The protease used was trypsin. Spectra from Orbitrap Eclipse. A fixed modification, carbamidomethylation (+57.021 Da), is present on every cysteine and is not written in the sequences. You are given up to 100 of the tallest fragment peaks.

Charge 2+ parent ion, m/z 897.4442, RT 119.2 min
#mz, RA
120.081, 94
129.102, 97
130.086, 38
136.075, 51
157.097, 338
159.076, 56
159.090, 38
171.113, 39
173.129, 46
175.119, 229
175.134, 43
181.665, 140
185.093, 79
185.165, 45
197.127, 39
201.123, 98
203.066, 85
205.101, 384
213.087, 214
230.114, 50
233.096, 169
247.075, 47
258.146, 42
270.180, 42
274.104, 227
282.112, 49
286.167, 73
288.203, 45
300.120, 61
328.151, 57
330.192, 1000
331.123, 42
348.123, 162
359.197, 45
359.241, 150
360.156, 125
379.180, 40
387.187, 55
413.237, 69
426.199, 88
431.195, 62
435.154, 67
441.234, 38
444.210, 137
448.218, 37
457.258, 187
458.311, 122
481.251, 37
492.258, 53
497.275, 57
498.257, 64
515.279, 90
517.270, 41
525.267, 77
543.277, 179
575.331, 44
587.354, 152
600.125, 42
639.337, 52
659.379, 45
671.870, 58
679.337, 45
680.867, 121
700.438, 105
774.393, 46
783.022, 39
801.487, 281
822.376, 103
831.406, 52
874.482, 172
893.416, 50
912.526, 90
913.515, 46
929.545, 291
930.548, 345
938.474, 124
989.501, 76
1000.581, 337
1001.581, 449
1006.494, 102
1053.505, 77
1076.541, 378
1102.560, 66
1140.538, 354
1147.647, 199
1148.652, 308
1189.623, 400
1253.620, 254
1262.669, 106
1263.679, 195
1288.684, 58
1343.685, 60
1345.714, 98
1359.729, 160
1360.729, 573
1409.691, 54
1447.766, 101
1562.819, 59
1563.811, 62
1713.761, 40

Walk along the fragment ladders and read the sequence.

At charge 2+, a precursor m/z of 897.4442 gives a neutral mass of 1792.874 Da.

With water plus a proton (19.018) as the starting point, the y ladder from the C-terminus reads:
y1 175.119: +156.101 = R
y2 288.203: +113.084 = L/I
y3 359.241: +71.038 = A
y4 458.311: +99.070 = V
y5 587.354: +129.043 = E
y6 700.438: +113.084 = L/I
y7 801.487: +101.049 = T
y8 929.545: +128.058 = Q
y9 1000.581: +71.036 = A
y10 1147.647: +147.066 = F
y11 1262.669: +115.022 = D
y12 1359.729: +97.060 = P
Last y -> MH+ (whole peptide): 434.15 = a gap, not read here

b-ion ladder, read starting at the N-terminus, from a single proton (1.007):
b2 233.096: +232.089 = a gap, perhaps M + T
b3 348.123: +115.027 = D
b4 435.154: +87.031 = S

That gives <gap 232.089>DSPDFAQTLEVALR; these steps do not settle the rest. Any L could be I.

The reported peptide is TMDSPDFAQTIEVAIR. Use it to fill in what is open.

232.089: TM, 232.088 by calculation
Its calculated mass is 1792.867 Da, and the precursor gives 1792.874.

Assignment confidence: almost certain, 99%
Fragment ions: 120.081 -> immonium F, 175.119 -> y1, 205.101 -> a2, 233.096 -> b2, 288.203 -> y2, 300.120 -> internal DSP, 348.123 -> b3, 359.241 -> y3, 360.156 -> internal PDF, 431.195 -> internal PDFA, 435.154 -> b4, 448.218 -> internal FAQT, 458.311 -> y4, 587.354 -> y5, 700.438 -> y6, 801.487 -> y7, 912.526 -> y8-NH3, 929.545 -> y8, 1000.581 -> y9, 1147.647 -> y10, 1262.669 -> y11, 1359.729 -> y12